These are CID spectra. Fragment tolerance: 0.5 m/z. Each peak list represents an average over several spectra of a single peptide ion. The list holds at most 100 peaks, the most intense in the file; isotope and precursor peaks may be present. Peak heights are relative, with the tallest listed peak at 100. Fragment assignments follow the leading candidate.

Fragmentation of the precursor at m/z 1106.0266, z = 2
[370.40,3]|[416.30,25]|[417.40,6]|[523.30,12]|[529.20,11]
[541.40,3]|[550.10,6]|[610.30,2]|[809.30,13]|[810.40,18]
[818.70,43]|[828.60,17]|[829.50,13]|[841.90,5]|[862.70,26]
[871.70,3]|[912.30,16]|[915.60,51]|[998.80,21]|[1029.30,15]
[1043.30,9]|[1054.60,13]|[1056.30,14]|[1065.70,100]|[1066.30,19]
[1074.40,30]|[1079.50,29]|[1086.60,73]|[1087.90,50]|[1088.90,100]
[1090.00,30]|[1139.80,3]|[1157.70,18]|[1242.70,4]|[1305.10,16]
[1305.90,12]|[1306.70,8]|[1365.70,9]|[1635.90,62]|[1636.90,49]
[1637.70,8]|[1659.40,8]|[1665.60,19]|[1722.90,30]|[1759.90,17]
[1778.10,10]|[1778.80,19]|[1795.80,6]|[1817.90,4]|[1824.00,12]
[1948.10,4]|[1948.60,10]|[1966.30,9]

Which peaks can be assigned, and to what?
370.40	b(4)-H2O
416.30	y(4)
417.40	y(4) isotope
818.70	y(16)++
828.60	y(8)
915.60	y(9)
998.80	y(20)++
1054.60	b(10)
1086.60	y(11)
1139.80	y(12)-H2O
1157.70	y(12)
1365.70	b(14)-H2O
1635.90	y(16)
1636.90	y(16) isotope
1722.90	y(17)
1778.80	b(18)-NH3
1795.80	b(18)
1824.00	y(18)
1948.10	b(20)-H2O

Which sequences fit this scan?
QSTATSPSM[Oxidation]FAGNSGNQIGLAR (confidence 99%)

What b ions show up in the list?
b10 and b18.

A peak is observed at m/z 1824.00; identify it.
The identity of the m/z 1824.00 peak is y(18): the last 18 residues (TSPSMFAGNSGNQIGLAR), charge 1+.

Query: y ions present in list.
y4, y8, y9, y11, y12, y16, y17, y18 and y20.

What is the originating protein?
Vesicle-associated membrane protein-associated protein scs22 (scs22, Q10484), residues 257 to 278.